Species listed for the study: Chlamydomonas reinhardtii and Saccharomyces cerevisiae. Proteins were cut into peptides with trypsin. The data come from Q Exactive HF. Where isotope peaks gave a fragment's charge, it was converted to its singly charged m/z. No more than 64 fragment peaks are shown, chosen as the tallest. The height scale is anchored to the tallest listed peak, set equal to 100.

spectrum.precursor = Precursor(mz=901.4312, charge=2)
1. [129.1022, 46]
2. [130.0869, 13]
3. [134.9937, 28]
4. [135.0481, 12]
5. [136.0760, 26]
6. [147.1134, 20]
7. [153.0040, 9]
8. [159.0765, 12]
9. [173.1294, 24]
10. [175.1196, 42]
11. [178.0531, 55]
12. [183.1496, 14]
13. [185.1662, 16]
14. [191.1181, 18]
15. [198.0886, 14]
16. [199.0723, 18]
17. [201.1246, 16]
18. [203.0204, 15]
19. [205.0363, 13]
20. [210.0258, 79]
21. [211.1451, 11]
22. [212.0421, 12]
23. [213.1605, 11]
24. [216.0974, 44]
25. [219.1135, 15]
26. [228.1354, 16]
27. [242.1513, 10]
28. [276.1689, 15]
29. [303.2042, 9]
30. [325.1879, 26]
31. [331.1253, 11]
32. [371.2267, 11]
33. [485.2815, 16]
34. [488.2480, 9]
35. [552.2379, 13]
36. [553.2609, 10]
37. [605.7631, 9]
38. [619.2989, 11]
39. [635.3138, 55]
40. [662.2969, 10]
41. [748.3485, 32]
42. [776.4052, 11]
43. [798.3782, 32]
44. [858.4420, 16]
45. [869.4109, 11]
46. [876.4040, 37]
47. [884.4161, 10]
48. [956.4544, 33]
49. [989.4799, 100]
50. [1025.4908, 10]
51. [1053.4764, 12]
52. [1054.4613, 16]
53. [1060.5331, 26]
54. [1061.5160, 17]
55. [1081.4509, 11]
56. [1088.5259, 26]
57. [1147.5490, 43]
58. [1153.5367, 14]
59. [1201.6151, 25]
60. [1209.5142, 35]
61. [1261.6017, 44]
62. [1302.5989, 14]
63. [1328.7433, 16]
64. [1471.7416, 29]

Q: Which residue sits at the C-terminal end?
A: Lysine, symbol K.

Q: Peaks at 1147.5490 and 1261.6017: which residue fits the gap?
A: Here the gap is 114.0527, a match for asparagine (N) with its residue mass of 114.0429.

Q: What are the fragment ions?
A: y1 (147.1134), y3 (303.2042), y6 (619.2989), y7 (748.3485), y8 (876.4040), y9 (989.4799), y10 (1060.5331), y11 (1147.5490), y12 (1261.6017), y14 (1471.7416), b2 (216.0974), b3 (331.1253), y1-H2O (129.1022), y1-NH3 (130.0869), b2-H2O (198.0886), b2-NH3 (199.0723), int(PLN) (325.1879)

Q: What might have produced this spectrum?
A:
#1 NTDPLNSALQENSDGVK (confidence 99%)